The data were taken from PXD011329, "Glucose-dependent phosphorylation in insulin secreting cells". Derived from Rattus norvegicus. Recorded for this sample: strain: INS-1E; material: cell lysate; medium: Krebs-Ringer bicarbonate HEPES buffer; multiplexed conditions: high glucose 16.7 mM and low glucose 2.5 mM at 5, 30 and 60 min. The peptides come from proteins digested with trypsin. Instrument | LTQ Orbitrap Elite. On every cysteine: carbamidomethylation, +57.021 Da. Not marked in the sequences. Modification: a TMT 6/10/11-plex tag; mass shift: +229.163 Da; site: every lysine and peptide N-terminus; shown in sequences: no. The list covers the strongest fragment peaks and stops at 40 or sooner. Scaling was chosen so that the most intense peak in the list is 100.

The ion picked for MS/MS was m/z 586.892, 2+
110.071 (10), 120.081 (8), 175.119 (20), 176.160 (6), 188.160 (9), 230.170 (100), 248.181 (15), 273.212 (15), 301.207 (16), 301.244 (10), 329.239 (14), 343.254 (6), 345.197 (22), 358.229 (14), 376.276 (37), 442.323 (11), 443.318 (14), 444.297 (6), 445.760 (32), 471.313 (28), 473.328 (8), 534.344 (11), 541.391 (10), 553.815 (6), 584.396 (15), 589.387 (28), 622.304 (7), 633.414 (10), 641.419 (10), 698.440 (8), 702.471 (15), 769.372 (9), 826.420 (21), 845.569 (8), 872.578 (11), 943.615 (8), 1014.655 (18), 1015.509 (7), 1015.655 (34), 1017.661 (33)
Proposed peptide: AGLIGGVK
Est. probability: 99%
Elemental formula: C48[13C]8H99N11[15N]2O13
Calculated mass: 1171.7694 Da
Intensity explained: 46%
Cleavages seen: 7 of 7
Source protein: Aromatic-L-amino-acid decarboxylase (Ddc, P14173)
Residues whose order the peaks leave open: none
Peaks accounted for: 376.28 [y1], 589.39 [y4], 702.47 [y5], 872.58 [y7], 301.21 [b1], 358.23 [b2], 471.31 [b3], 584.40 [b4], 641.42 [b5], 698.44 [b6], 273.21 [a1], 443.32 [a3], 230.17 [whole tag]